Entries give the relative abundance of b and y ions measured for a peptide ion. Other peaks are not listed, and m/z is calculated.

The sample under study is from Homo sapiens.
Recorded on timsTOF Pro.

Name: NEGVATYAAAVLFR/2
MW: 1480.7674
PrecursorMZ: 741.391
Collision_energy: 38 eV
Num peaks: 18
244.093 644 b2
301.114 999 b3
322.187 223 y2
400.183 169 b4
435.271 351 y3
471.220 74 b5
534.340 260 y4
572.267 41 b6
605.377 318 y5
676.414 260 y6
747.451 516 y7
806.368 223 b8
910.515 413 y8
1011.562 582 y9
1047.510 37 b11
1082.599 937 y10
1181.668 235 y11
1238.689 310 y12

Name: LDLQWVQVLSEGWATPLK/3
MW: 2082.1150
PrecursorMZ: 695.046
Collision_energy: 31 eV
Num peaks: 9
458.297 138 y4
529.334 400 y5
600.835 999 y11++
715.414 138 y6
772.435 461 y7
901.478 323 y8
988.510 307 y9
1101.594 461 y10
1200.662 446 y11

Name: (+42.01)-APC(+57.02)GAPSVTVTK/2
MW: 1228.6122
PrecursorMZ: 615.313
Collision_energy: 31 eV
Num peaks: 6
347.229 900 y3
448.277 520 y4
547.345 619 y5
782.350 281 b8
883.398 999 b9
1083.514 732 b11

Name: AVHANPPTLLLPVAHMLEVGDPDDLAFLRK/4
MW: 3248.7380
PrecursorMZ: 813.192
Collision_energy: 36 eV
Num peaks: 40
303.214 190 y2
308.172 250 b3
379.209 430 b4
394.706 300 b8++
416.298 200 y3
451.248 829 b9++
493.252 919 b5
507.790 529 b10++
537.801 829 y9++
563.366 270 y4
564.332 999 b11++
590.305 270 b6
595.314 649 y10++
634.404 609 y5
673.359 629 y12++
687.357 749 b7
747.488 350 y6
788.405 440 b8
794.422 130 y14++
859.943 470 y15++
862.515 120 y7
901.489 579 b9
953.024 100 b18++
977.541 519 y8
1002.559 480 b19++
1014.573 230 b10
1062.051 559 y19++
1074.594 470 y9
1088.583 410 b21++
1118.593 190 y20++
1127.657 360 b11
1175.135 180 y21++
1189.621 210 y10
1246.643 100 y11
1252.136 100 b24++
1323.778 350 b13
1330.728 210 y24++
1345.711 260 y12
1417.731 90 b27++
1474.754 110 y13

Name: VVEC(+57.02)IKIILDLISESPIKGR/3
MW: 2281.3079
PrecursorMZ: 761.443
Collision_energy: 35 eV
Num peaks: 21
285.690 953 y5++
393.727 517 y7++
437.243 999 y8++
550.327 276 y10++
570.372 413 y5
592.341 712 b10++
648.883 482 b11++
657.404 299 y6
664.383 632 y12++
720.925 700 y13++
729.396 253 b6
786.447 356 y7
841.514 333 y15++
842.480 390 b7
873.479 448 y8
955.565 344 b8
978.072 758 y17++
986.563 103 y9
1042.593 666 y18++
1183.676 264 b10
1296.760 505 b11

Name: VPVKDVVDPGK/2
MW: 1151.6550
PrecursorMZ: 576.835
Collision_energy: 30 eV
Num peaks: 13
296.197 438 b3
301.187 909 y3
416.214 561 y4
515.282 438 y5
539.319 460 b5
614.351 270 y6
638.387 662 b6
729.378 999 y7
737.456 449 b7
852.483 494 b8
857.473 618 y8
956.541 662 y9
1053.594 236 y10

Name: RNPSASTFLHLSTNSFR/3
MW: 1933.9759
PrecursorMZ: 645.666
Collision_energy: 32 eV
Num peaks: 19
322.187 709 y2
409.219 232 y3
481.246 697 y8++
523.262 546 y4
537.788 523 y9++
556.286 825 b10++
612.828 488 b11++
613.305 116 b6
624.310 232 y5
656.344 883 b12++
711.342 929 y6
714.353 732 b7
807.405 221 b15++
824.426 651 y7
832.923 290 y15++
861.421 476 b8
961.485 685 y8
974.505 999 b9
1074.569 662 y9

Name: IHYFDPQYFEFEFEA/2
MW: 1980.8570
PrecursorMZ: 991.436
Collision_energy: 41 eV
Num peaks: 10
366.166 999 y3
676.309 626 b5
901.420 602 b7
918.388 361 y7
1064.484 397 b8
1211.552 385 b9
1306.563 457 y10
1340.595 481 b10
1487.663 530 b11
1616.706 566 b12

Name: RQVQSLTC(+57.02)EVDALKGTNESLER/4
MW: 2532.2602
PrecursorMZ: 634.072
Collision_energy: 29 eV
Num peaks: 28
384.235 84 b3
407.233 999 b7++
504.278 430 y4
512.294 738 b4
517.267 224 y9++
551.769 541 b9++
573.809 625 y10++
599.326 383 b5
609.328 486 y11++
633.320 112 y5
666.841 663 y12++
712.410 635 b6
716.376 598 y13++
747.363 196 y6
780.897 570 y14++
813.458 439 b7
843.436 327 b15++
848.411 411 y7
860.912 924 y15++
905.432 756 y8
911.436 383 y16++
950.981 103 b17++
973.488 308 b8
1033.527 84 y9
1075.523 401 y19++
1102.531 514 b9
1146.611 318 y10
1217.648 364 y11